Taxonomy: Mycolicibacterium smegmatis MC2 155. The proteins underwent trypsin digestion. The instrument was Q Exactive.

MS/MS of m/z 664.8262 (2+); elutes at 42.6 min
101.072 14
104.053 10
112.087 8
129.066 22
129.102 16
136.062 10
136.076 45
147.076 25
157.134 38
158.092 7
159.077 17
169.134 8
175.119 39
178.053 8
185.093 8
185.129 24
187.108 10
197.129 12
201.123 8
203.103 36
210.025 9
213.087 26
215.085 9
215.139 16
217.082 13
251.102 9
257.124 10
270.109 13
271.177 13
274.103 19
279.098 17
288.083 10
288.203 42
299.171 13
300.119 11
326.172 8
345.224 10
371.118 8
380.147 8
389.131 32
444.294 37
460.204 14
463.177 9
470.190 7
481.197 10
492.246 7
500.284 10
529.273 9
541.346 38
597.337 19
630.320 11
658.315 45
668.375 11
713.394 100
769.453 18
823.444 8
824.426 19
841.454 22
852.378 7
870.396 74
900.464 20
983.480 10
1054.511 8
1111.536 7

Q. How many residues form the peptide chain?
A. The peptide is 13 residues long.

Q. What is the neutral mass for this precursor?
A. The calculation (m/z − 1.00728) × 2 returns 1327.638 Da.

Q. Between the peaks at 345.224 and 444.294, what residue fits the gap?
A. Observed difference: 99.070. Matching residue: valine (V). Residue mass: 99.068.

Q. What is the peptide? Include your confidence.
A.
- TGDDVQPGDVAVR, near certain

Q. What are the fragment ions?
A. {"713.394": "y7", "175.119": "y1", "444.294": "y4", "389.131": "b4", "841.454": "y8", "274.103": "b3", "824.426": "y8-NH3", "159.077": "b2", "101.072": "imm Q", "270.109": "internal-PGD", "288.083": "internal-GDD", "345.224": "y3", "371.118": "b4-H2O", "823.444": "y8-H2O", "112.087": "imm R-NH3", "470.190": "b5-H2O", "158.092": "y1-NH3"}

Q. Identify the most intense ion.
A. m/z: 713.394 | Ion: y7 | Description: the last 7 residues (PGDVAVR), charge 1+

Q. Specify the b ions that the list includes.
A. b2, b3 and b4.